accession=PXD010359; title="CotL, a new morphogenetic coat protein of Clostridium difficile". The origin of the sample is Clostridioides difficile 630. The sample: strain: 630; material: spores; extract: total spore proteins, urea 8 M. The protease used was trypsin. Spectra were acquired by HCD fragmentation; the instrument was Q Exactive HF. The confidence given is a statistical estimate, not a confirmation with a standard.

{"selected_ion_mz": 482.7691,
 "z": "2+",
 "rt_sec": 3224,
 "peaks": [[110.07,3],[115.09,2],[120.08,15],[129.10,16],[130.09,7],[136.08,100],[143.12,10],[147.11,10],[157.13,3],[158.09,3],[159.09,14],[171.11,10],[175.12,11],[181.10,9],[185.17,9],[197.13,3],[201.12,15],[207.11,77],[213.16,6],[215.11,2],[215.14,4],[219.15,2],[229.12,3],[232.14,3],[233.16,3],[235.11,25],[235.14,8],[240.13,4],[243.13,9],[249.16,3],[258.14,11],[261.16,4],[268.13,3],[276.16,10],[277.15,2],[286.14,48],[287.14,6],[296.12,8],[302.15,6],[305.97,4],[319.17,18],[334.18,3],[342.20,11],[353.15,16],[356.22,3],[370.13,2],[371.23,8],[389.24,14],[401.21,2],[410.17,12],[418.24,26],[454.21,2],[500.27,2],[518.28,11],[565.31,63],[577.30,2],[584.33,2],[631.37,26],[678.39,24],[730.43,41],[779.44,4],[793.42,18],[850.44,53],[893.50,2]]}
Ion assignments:
- 147.11: y1 +K
- 276.16: y2 +E
- 389.24: y3 +L
- 518.28: y4 +E
- 631.37: y5 +L
- 730.43: y6 +V
- 893.50: y7 +Y
- 235.11: b2 +AY
- 334.18: b3 +V
- 129.10: y1-H2O
- 130.09: y1-NH3
- 258.14: y2-H2O
- 371.23: y3-H2O
- 500.27: y4-H2O
- 207.11: a2
- 185.17: int. VL-CO
- 213.16: int. VL
- 215.14: int. LE-CO
- 243.13: int. LE
- 342.20: int. VLE
- 356.22: int. LEL
- 136.08: imm(Y)
Candidate: AYVLELEK
Posterior probability: 0.99
Runners-up: none found
Modified residues: none
Molecular formula: C45H73N9O14
Monoisotopic mass: 963.5277 Da
Precursor error: -4.2 ppm
Explained intensity: 47%
Bonds covered: 7 of 7
Source protein: Enzyme, cyclase family (CD630_19700, Q187T1)
Location: 76-83
Organism: Clostridioides difficile
Measured neutral mass: 963.524 Da